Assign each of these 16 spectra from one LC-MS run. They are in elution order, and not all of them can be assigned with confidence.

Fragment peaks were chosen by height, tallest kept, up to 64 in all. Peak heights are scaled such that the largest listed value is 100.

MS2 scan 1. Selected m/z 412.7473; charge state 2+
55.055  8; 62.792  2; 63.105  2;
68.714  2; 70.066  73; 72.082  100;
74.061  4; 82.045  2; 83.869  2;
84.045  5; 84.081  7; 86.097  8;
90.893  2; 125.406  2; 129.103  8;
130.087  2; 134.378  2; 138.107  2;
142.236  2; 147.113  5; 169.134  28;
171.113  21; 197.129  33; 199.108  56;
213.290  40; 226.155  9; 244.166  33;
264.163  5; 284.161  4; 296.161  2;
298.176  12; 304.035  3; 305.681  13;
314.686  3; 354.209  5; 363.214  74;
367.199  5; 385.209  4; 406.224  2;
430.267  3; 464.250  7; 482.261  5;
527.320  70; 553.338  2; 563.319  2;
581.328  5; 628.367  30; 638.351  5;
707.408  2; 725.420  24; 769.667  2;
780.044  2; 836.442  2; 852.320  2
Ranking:
1. VPTPSVPK (0.99)
Formula: C38H65N9O11; Precursor mass error: -0.4 ppm; Observed mass: 823.480 Da
Peaks accounted for: {"Imm-V": 72.082, "y7^2": 363.214, "Imm-P": 70.066, "y5": 527.320, "int PT": 199.108, "y2": 244.166, "b2": 197.129, "y6": 628.367, "a2": 169.134, "y7": 725.420, "int PT-28": 171.113, "y6-18^2": 305.681, "b3": 298.176, "y2-18": 226.155, "y1-18": 129.103, "b5-18": 464.250, "Imm-K-17": 84.081, "b5": 482.261, "y5^2": 264.163, "y7-18^2": 354.209, "b6": 581.328, "y1": 147.113, "int PSV": 284.161, "Imm-T": 74.061, "int TPSV": 385.209, "y4": 430.267, "y6^2": 314.686, "a6": 553.338, "y7-18": 707.408, "y1-17": 130.087, "b6-18": 563.319, "int PTP": 296.161}

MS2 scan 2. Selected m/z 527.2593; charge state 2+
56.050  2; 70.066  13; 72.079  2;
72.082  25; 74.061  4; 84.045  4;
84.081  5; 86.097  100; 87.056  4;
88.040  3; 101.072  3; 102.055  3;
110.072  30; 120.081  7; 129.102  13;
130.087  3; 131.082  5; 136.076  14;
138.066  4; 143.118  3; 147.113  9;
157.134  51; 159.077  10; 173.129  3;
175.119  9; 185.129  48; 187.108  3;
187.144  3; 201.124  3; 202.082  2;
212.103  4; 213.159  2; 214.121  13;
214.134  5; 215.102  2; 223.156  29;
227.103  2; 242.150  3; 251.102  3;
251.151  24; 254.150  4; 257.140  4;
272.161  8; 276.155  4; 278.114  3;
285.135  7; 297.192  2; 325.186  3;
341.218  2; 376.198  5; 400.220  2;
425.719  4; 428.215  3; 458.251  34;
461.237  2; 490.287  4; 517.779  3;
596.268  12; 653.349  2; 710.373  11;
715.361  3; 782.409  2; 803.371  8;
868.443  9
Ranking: no reliable match
Observed mass: 1052.504 Da

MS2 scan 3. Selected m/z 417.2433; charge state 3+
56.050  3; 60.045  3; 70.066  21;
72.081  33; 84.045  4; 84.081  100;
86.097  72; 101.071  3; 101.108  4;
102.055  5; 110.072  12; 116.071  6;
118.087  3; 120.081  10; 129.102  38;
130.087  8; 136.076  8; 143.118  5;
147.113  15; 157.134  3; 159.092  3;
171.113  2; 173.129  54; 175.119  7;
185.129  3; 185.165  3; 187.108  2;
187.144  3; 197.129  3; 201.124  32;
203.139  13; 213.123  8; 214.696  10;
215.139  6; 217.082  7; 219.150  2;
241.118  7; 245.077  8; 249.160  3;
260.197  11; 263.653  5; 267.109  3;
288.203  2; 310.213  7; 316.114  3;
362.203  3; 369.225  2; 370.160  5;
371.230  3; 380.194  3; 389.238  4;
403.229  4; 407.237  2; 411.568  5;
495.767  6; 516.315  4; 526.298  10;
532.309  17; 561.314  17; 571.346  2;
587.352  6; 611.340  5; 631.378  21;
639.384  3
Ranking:
1. KPE(me)ELLHEIK (0.45)
2. KPEE(me)LLHEIK (0.45)
These differ only in where the modification sits.
Observed mass: 1248.708 Da
Peaks accounted for under the best match: {"Imm-K-17": 84.081, "Imm-L/I": 86.097, "y1-18": 129.102, "Imm-P": 70.066, "y9^2": 561.314, "y1": 147.113, "Imm-H": 110.072, "y2": 260.197, "y4": 526.298, "y1-17": 130.087, "b4-17^2": 241.118, "b8^2": 495.767, "b5": 611.340, "p-17^3": 411.568, "Imm-E": 102.055, "int PE(me)E": 370.160, "y4^2": 263.653, "Imm-E-18": 84.045, "a1": 101.108, "y3": 389.238, "y5": 639.384, "y3-18": 371.230, "int LHE": 380.194}

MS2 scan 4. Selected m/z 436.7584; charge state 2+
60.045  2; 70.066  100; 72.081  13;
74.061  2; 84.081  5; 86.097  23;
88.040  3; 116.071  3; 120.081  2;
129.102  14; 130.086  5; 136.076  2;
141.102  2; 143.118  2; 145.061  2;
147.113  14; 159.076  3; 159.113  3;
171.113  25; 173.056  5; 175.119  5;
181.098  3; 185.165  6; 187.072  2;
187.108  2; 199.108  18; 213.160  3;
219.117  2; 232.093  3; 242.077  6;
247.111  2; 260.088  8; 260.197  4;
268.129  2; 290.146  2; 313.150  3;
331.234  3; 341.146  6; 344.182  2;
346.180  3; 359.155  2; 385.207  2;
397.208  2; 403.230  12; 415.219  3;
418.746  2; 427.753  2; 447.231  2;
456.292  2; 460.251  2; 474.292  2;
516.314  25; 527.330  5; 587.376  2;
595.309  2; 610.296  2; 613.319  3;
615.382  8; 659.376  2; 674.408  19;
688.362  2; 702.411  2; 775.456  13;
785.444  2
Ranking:
1. PTSLE(me)ALK (0.90)
Formula: C39H69N9O13; Precursor mass error: +0.9 ppm; Observed mass: 871.502 Da
Peaks accounted for: {"Imm-P": 70.066, "a2": 171.113, "Imm-L/I": 86.097, "y6": 674.408, "b2": 199.108, "y1": 147.113, "y1-18": 129.102, "y7": 775.456, "y1-17": 130.086, "Imm-K-17": 84.081, "y2": 260.197, "y3": 331.234, "int SLE(me)A": 415.219, "b6": 613.319, "b2-18": 181.098, "y4": 474.292, "y5": 587.376, "b3-18": 268.129, "Imm-S": 60.045, "p-18^2": 427.753, "Imm-T": 74.061, "int SLE(me)": 344.182, "b6-18": 595.309}

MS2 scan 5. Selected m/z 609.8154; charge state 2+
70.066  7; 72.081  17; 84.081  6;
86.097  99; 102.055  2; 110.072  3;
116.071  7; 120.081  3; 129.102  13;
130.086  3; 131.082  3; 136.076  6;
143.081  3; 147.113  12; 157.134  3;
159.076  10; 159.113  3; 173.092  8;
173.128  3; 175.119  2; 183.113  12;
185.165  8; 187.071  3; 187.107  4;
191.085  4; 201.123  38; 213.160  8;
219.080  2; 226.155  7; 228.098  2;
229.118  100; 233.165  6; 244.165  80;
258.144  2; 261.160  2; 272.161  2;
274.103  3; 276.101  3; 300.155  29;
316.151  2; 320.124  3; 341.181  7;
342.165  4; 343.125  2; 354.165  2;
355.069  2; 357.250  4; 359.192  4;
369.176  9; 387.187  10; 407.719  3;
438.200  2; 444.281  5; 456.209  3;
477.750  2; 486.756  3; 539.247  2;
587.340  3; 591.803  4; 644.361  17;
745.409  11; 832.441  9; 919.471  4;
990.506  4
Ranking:
1. LDASSTGE(me)SIPK (0.90)
Formula: C51H87N13O21; Precursor mass error: +1.9 ppm; Observed mass: 1217.616 Da
Peaks accounted for: {"b2": 229.118, "Imm-L/I": 86.097, "y2": 244.165, "a2": 201.123, "b3": 300.155, "y6": 644.361, "y1-18": 129.102, "y1": 147.113, "y7": 745.409, "int AS": 159.076, "b4": 387.187, "b4-18": 369.176, "y8": 832.441, "y2-18": 226.155, "Imm-P": 70.066, "Imm-K-17": 84.081, "y4": 444.281, "y9": 919.471, "a4": 359.192, "y3": 357.250, "y10": 990.506, "int DA": 187.071, "int DAS": 274.103, "y8-18^2": 407.719, "y10-18^2": 486.756, "b5-18": 456.209, "int AS-28": 131.082, "y1-17": 130.086, "y5": 587.340, "a3": 272.161}

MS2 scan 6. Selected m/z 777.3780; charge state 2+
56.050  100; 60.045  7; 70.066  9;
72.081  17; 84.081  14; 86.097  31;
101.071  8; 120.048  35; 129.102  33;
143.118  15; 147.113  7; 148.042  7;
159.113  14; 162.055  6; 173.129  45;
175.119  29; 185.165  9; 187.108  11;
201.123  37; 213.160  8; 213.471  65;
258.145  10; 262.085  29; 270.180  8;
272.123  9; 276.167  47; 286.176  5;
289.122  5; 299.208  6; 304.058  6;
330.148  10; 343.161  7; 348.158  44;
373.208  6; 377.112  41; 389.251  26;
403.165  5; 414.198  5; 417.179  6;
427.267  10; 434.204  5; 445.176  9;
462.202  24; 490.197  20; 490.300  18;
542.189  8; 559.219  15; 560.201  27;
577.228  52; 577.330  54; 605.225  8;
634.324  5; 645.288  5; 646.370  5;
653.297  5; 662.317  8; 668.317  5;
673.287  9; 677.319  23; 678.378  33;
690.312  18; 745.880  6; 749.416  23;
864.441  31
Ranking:
1. SLM(ox)NDIDATSTLTR (0.99)
Formula: C62H108N18O26S; Precursor mass error: +0.7 ppm; Observed mass: 1552.741 Da
Peaks accounted for: {"y5": 577.330, "b5": 577.228, "y2": 276.167, "a2": 173.129, "b3": 348.158, "int M(ox)ND": 377.112, "b2": 201.123, "y6": 678.378, "y8": 864.441, "Imm-L/I": 86.097, "y1": 175.119, "int M(ox)N": 262.085, "b5-17": 560.201, "y3": 389.251, "b4": 462.202, "y12^2": 677.319, "y7": 749.416, "int LM(ox)ND": 490.197, "b6": 690.312, "y4": 490.300, "b5-18": 559.219, "b3-18": 330.148, "b4-17": 445.176, "b6-17": 673.287, "a6": 662.317, "a1": 60.045, "int NDI": 343.161, "y12-18^2": 668.317, "a4": 434.204}

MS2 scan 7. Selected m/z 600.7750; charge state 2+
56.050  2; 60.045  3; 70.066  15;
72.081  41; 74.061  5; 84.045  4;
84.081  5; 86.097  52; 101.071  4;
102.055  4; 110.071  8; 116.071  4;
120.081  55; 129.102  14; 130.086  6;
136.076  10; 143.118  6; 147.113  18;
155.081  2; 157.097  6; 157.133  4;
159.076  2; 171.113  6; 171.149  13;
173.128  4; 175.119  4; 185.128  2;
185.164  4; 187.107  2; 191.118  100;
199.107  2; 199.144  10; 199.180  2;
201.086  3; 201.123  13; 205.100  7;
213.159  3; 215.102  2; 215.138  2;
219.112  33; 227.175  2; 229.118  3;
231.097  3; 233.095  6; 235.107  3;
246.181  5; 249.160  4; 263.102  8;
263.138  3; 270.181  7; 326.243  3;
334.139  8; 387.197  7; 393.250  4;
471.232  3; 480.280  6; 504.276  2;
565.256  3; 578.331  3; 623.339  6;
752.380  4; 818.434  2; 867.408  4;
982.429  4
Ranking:
1. AFDDEE(me)SFVK (0.85)
Formula: C54H77N11O20; Precursor mass error: +0.7 ppm; Observed mass: 1199.535 Da
Peaks accounted for: {"a2": 191.118, "Imm-F": 120.081, "Imm-V": 72.081, "b2": 219.112, "y1": 147.113, "y1-18": 129.102, "b3": 334.139, "int FD": 263.102, "y4": 480.280, "y5": 623.339, "y1-17": 130.086, "y2": 246.181, "Imm-K-17": 84.081, "y8": 982.429, "Imm-E": 102.055, "y3": 393.250, "y7": 867.408, "y6": 752.380, "Imm-E-18": 84.045, "int SF": 235.107, "Imm-S": 60.045, "int E(me)S": 231.097, "y9^2": 565.256}

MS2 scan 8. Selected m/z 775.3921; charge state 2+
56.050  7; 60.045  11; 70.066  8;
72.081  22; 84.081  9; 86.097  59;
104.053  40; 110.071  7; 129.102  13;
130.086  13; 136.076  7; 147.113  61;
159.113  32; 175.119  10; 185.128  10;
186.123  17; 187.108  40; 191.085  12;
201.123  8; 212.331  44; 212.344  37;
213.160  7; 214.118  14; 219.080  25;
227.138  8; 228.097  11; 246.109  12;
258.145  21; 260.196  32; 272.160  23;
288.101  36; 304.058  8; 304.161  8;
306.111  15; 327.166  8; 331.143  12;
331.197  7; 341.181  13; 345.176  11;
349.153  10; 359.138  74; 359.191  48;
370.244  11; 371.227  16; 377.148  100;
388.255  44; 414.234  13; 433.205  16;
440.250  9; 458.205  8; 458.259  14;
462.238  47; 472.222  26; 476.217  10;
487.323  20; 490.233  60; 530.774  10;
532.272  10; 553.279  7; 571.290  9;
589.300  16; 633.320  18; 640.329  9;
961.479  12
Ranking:
1. MSSAIVNN(deam)NMVQIK (0.40)
2. MSSAIVNNN(deam)MVQIK (0.30)
3. MSSAIVN(deam)NNMVQIK (0.25)
These differ only in where the modification sits.
Observed mass: 1548.770 Da
Peaks accounted for under the best match: {"b4": 377.148, "b4-18": 359.138, "y1": 147.113, "b5": 490.233, "Imm-L/I": 86.097, "int SSAI": 359.191, "a5": 462.238, "y3": 388.255, "Imm-M": 104.053, "b3-18": 288.101, "y2": 260.196, "b5-18": 472.222, "b2": 219.080, "int SAI": 272.160, "Imm-V": 72.081, "y4": 487.323, "int VN-28": 186.123, "b6": 589.300, "y3-17": 371.227, "b3": 306.111, "int VN": 214.118, "y1-18": 129.102, "y1-17": 130.086, "int SSA": 246.109, "y8": 961.479, "a2": 191.085, "Imm-S": 60.045, "y3-18": 370.244, "int SSA-18": 228.097, "y9^2": 530.774, "a4": 349.153, "int AI": 185.128, "b6-18": 571.290, "Imm-K-17": 84.081, "int IV": 213.160}

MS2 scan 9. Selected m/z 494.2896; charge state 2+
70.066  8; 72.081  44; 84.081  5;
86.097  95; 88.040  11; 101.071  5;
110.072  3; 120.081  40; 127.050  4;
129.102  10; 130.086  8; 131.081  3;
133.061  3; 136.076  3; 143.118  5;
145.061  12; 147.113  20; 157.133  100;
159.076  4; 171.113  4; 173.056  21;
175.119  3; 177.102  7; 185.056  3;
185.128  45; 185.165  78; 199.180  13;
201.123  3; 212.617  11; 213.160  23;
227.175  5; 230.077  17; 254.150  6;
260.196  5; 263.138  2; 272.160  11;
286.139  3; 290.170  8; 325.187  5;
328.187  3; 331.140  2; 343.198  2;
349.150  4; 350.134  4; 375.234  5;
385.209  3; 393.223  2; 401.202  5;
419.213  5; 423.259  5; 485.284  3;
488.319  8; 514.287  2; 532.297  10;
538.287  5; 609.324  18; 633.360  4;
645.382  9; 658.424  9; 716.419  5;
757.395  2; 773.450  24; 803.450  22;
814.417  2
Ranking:
1. ALSALLEE(me)K (0.85)
Formula: C44H78N10O15; Precursor mass error: -0.2 ppm; Observed mass: 986.565 Da
Peaks accounted for: {"a2": 157.133, "Imm-L/I": 86.097, "b2": 185.128, "y7": 803.450, "y1": 147.113, "int LL-28": 199.180, "b3": 272.160, "y4": 532.297, "y1-18": 129.102, "y5": 645.382, "y2": 290.170, "y1-17": 130.086, "b3-18": 254.150, "y3": 419.213, "b4-18": 325.187, "Imm-K-17": 84.081, "y6": 716.419, "y3-18": 401.202, "int LL": 227.175, "int SA": 159.076, "int LS": 201.123, "int SA-28": 131.081, "p-18^2": 485.284, "b4": 343.198, "y7-18^2": 393.223, "y4-18": 514.287}

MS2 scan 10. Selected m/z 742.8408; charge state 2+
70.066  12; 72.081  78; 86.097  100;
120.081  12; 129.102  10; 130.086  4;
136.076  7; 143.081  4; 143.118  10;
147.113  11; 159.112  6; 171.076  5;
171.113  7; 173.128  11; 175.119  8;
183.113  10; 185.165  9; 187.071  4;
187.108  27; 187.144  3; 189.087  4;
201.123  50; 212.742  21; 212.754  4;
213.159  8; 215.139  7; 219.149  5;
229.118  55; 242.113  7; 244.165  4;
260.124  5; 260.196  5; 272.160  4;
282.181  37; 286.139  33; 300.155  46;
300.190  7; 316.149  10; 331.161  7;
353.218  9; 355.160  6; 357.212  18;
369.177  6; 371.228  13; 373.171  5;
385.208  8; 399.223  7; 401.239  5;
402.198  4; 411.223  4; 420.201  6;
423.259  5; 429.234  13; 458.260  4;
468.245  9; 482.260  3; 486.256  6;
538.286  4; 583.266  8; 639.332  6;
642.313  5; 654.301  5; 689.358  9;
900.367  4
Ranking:
1. LGDVTVDMAYGGMR (0.85)
Formula: C62H101N17O21S2; Precursor mass error: -8.7 ppm; Observed mass: 1483.667 Da
Peaks accounted for: {"Imm-L/I": 86.097, "Imm-V": 72.081, "int VTV-18": 282.181, "b3": 286.139, "a4": 357.212, "int DVT": 316.149, "a2": 143.118, "b5-18": 468.245, "y1": 175.119, "y5": 583.266, "b4": 385.208, "Imm-Y": 136.076, "b2": 171.113, "int VTV": 300.190, "b5": 486.256, "y4": 420.201, "y6": 654.301, "int GDVT": 373.171, "y8": 900.367, "a5": 458.260}

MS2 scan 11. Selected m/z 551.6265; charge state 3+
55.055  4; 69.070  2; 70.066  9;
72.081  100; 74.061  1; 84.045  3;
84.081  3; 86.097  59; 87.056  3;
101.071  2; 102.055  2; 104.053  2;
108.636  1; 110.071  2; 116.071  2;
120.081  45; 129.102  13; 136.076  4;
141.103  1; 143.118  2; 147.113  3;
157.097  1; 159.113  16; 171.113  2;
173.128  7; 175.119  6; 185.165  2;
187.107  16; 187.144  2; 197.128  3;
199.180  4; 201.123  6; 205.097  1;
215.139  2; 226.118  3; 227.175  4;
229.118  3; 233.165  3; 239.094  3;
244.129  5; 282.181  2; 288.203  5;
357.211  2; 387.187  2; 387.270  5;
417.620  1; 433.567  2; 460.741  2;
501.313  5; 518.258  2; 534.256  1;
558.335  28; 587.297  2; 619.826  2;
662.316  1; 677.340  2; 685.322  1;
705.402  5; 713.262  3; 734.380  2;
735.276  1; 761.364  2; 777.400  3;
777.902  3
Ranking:
1. VSIDKE(me)DFFGNVLR (0.80)
2. VSIDKED(me)FFGNVLR (0.05)
These differ only in where the modification sits.
Observed mass: 1651.858 Da
Peaks accounted for under the best match: {"Imm-V": 72.081, "Imm-L/I": 86.097, "Imm-F": 120.081, "y5": 558.335, "a2": 159.113, "b2": 187.107, "int SI-28": 173.128, "int SI": 201.123, "y1": 175.119, "y3": 387.270, "y6": 705.402, "y2": 288.203, "y4": 501.313, "int DK": 244.129, "y13^2 13C": 777.902, "int ID": 229.118, "y13^2": 777.400, "Imm-K-17": 84.081, "Imm-N": 87.056, "b3-18": 282.181, "y11^2": 677.340, "y10^2": 619.826, "int DKE(me)": 387.187, "int IDK": 357.211, "int FG": 205.097, "int KE(me)DF": 534.256}

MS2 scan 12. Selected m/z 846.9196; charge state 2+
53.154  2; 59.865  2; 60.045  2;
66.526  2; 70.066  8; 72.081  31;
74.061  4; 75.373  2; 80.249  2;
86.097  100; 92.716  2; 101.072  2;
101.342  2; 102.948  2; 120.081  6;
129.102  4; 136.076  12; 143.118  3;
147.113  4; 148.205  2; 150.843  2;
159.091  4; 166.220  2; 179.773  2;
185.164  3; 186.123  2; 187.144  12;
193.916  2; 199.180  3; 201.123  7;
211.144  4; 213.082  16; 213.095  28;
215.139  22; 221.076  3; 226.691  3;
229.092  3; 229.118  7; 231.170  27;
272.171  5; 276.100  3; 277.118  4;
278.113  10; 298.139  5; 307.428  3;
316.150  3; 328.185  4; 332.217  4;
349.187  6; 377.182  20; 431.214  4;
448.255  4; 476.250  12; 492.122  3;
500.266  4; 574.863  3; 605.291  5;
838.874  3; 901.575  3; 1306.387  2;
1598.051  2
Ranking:
1. GGYVVEEVENADVTLV (0.85)
Formula: C74H117N17O28; Precursor mass error: -0.4 ppm; Observed mass: 1691.825 Da
Peaks accounted for: {"Imm-L/I": 86.097, "Imm-V": 72.081, "y2": 231.170, "int TL": 215.139, "b4": 377.182, "int TL-28": 187.144, "b5": 476.250, "Imm-Y": 136.076, "b3": 278.113, "int VT": 201.123, "int VE": 229.118, "a4": 349.187, "b6": 605.291, "int DVT-18": 298.139, "y3": 332.217, "Imm-T": 74.061, "a5": 448.255, "int VVE": 328.185, "int DVT": 316.150}

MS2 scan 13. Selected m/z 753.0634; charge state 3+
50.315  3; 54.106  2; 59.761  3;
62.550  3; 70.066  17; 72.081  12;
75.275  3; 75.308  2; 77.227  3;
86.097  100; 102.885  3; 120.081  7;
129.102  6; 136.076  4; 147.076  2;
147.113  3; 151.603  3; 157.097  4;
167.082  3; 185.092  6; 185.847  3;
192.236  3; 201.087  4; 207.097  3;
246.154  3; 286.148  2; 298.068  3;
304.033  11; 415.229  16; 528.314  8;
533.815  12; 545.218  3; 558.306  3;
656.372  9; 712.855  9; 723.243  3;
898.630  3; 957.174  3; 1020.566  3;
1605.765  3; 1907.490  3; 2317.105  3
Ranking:
1. EASEQFSADLLPSLLQLPE(me)R (0.40)
Observed mass: 2256.168 Da
Peaks accounted for: {"Imm-L/I": 86.097, "Imm-P": 70.066, "y3": 415.229, "y9^2": 533.815, "y5": 656.372, "y4": 528.314, "Imm-F": 120.081, "int PS": 185.092, "b2": 201.087, "int PS-28": 157.097, "int PS-18": 167.082, "b5": 545.218}

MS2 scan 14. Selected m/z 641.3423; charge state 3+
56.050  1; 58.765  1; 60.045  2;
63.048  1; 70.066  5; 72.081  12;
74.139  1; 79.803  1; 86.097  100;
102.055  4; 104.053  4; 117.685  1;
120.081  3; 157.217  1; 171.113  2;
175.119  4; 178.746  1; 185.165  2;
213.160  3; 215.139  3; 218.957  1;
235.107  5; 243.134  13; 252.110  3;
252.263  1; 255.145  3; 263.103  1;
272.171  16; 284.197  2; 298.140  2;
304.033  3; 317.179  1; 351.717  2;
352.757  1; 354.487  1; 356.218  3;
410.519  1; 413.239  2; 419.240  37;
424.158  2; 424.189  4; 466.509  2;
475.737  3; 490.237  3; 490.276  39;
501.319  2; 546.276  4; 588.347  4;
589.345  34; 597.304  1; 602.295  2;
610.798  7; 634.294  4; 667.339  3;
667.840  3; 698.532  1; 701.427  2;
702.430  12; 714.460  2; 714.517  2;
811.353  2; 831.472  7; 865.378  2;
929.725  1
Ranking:
1. NHN(deam)GPLSSGLLELVAFPR (0.90)
Formula: C86H136N24O26; Precursor mass error: -0.4 ppm; Observed mass: 1921.005 Da
Peaks accounted for: {"Imm-L/I": 86.097, "y4": 490.276, "y3": 419.240, "y5": 589.345, "y2": 272.171, "int LE": 243.134, "y6": 702.430, "Imm-V": 72.081, "b12^2": 610.798, "y7": 831.472, "Imm-P": 70.066, "b9-18^2": 424.189, "Imm-E": 102.055, "y1": 175.119, "b11^2": 546.276, "b6": 634.294, "int LLE": 356.218, "b2": 252.110, "y2-17": 255.145, "Imm-F": 120.081, "int LV": 213.160, "b13^2 13C": 667.840, "int LE-28": 215.139, "b13^2": 667.339, "b4": 424.158, "int LV-28": 185.165, "Imm-S": 60.045, "int GLLE": 413.239, "int GLL": 284.197, "int GL": 171.113, "y6^2": 351.717, "b9": 865.378}

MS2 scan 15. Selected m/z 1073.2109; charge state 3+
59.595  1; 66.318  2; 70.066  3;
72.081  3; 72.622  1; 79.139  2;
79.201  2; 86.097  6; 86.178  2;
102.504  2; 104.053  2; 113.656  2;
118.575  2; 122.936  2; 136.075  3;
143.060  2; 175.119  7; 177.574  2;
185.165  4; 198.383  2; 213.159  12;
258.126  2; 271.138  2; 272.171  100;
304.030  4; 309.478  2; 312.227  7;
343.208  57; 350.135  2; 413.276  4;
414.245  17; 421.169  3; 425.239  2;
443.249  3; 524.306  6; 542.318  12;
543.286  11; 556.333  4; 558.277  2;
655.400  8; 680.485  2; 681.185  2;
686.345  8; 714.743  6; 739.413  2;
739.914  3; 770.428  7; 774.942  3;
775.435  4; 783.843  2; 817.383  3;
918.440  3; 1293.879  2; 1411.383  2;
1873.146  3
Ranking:
1. VIVTEIDPINALQAAMAGYEVTTME(me)EAAPR (0.40)
Observed mass: 3216.611 Da
Peaks accounted for: {"y2": 272.171, "y3": 343.208, "y4": 414.245, "b2": 213.159, "b5": 542.318, "y5": 543.286, "y6": 686.345, "b6": 655.400, "y1": 175.119, "b3": 312.227, "b7": 770.428, "b5-18": 524.306, "Imm-L/I": 86.097, "a2": 185.165, "b4": 413.276, "int IVTE": 443.249, "Imm-Y": 136.075, "Imm-V": 72.081, "Imm-P": 70.066, "y7": 817.383, "int AGYE": 421.169, "y8": 918.440, "Imm-M": 104.053, "int GYE": 350.135, "int QAA": 271.138}

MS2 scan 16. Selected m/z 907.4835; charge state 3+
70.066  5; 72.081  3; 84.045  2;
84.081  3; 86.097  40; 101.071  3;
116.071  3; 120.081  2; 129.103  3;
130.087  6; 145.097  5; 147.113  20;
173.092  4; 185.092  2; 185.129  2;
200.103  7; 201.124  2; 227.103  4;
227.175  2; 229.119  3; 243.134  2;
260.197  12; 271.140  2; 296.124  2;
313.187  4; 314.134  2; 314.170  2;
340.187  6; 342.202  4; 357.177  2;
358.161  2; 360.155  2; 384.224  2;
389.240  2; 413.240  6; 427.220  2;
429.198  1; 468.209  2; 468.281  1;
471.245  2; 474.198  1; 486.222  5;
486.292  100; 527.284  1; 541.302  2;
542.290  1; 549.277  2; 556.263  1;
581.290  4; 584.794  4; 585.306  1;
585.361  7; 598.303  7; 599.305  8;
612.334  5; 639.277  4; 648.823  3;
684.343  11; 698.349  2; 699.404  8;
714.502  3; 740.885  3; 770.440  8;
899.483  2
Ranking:
1. TAPSEIEQQIAQALLDLEANVPELK (0.99)
Formula: C119H198N30O42; Precursor mass error: +0.2 ppm; Observed mass: 2719.429 Da
Peaks accounted for: {"y4": 486.292, "Imm-L/I": 86.097, "y1": 147.113, "y2": 260.197, "b6": 599.305, "y6": 699.404, "y7": 770.440, "int AQ": 200.103, "y5": 585.361, "int ALLD": 413.240, "y1-17": 130.087, "int PEL": 340.187, "Imm-P": 70.066, "a2": 145.097, "b5": 486.222, "y11-17^2": 612.334, "int PE": 227.103, "int LLD": 342.202, "b2": 173.092, "int QIA": 313.187, "b6-18": 581.290, "Imm-V": 72.081, "int LD": 229.119, "Imm-Q": 101.071, "Imm-K-17": 84.081, "y1-18": 129.103, "int PSE": 314.134, "int EI": 243.134, "int IA": 185.129, "int PSEI": 427.220, "int LDLE": 471.245, "int AQA": 271.140, "y3": 389.240, "b5-18": 468.209, "y8": 899.483, "int IAQA": 384.224, "Imm-E-18": 84.045, "int DLE": 358.161, "int PS": 185.092, "int LEA": 314.170, "int LD-28": 201.124, "int PSE-18": 296.124, "int LL": 227.175, "b4": 357.177, "int DLEA": 429.198, "int PSEIE": 556.263, "y4-18": 468.281}

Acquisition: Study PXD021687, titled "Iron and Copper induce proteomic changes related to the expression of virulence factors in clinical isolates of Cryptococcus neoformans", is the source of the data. Species of origin: Cryptococcus neoformans VNI. The digesting enzyme was trypsin. Data acquired on Q Exactive HF.